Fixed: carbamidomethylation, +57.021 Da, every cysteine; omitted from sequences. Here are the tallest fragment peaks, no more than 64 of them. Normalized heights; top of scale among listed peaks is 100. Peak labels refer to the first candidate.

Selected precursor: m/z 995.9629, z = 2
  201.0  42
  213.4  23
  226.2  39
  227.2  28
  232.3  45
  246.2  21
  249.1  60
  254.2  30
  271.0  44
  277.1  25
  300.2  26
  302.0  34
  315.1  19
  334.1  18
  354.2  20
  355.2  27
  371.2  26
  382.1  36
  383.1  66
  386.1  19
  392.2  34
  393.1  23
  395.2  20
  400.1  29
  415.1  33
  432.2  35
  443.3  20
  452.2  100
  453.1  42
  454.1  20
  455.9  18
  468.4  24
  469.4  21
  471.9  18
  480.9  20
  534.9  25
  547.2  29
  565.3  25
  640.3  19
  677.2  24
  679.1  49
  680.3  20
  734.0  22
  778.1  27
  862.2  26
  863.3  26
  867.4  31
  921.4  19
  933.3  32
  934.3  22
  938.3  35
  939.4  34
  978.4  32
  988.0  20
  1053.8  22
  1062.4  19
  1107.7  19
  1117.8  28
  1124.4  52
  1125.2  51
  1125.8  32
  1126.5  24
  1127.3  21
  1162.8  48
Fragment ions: {"232.3": "y_2 +GR", "395.2": "y_3 +Y", "452.2": "y_4 +G", "565.3": "y_5 +I", "938.3": "y_8 +CVN", "1124.4": "y_9 +W", "277.1": "b_2 +YL", "392.2": "b_3 +D", "867.4": "b_8", "547.2": "y_5-H2O", "921.4": "y_8-NH3", "249.1": "a_2", "679.1": "y_6 or b_6-H2O", "453.1": "y_4 isotope"}
Possible identities:
#1 YLDAM(ox)SGLWCVNIGYGR (prob. 99%)
Elemental formula: C88H131N23O26S2
Precursor error: +1.8 ppm
Backbone bonds with an ion: 8 of 16
Precursor neutral mass: 1989.911 Da
Order taken from the database: Y1-L2, A4-L8, C10-N12, G16-R17

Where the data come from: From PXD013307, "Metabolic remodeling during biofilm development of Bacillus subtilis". The sample material stems from Bacillus subtilis subsp. subtilis NCIB 3610 = ATCC 6051 = DSM 10. The sample: strain: NCIB 3610; material: pellicle biofilm cells; time: 32 h. Enzyme: trypsin. Frag. method: HCD. The fragment scans are low resolution (about ±0.5 m/z).